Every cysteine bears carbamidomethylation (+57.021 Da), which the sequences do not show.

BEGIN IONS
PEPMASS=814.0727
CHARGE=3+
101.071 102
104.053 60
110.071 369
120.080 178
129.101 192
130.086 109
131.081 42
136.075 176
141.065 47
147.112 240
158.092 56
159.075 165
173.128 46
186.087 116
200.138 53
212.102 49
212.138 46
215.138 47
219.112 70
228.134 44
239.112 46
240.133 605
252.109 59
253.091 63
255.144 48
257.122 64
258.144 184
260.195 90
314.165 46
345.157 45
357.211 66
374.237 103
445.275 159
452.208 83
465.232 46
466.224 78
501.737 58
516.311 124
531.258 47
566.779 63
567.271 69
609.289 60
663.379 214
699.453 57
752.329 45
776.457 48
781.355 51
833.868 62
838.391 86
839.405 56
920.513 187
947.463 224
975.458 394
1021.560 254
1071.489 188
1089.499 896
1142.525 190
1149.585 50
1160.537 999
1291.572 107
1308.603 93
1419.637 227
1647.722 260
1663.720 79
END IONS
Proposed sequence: GTVVDHTGAHNAMQTGSIFAANIK
Chance of being right: 99%
Calculated mass: 2439.1965 Da
Mass error: -0.1 ppm
Explained intensity: 81%
Cleavages seen: 17 of 23
Measured neutral mass: 2439.196 Da
Identified fragments: Q immonium = 101.071, M immonium = 104.053, H immonium = 110.071, F immonium = 120.080, y1-H2O = 129.101, y1-NH3 = 130.086, a2 = 131.081, b2-H2O = 141.065, y1 = 147.112, int. NA-CO = 158.092, b2 = 159.075, int. NA = 186.087, int. NI-CO = 200.138, int. FA = 219.112, int. NI = 228.134, int. HT = 239.112, b3-H2O = 240.133, int. HN = 252.109, int. DH = 253.091, int. AAN = 257.122, b3 = 258.144, y2 = 260.195, b4 = 357.211, y3 = 374.237, y4 = 445.275, y5 = 516.311, b6 = 609.289, y6 = 663.379, b15-NH3²⁺ = 752.329, y7 = 776.457, y9 = 920.513, a10 = 947.463, b10 = 975.458, y10 = 1021.560, b11-H2O = 1071.489, b11 = 1089.499, b12-H2O = 1142.525, b12 = 1160.537, b13 = 1291.572, b14 = 1419.637

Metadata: Enzymatic digestion was performed using trypsin. Spectrometer: Q Exactive. Processing: isotope clusters collapsed and converted to charge 1; other peaks left as measured.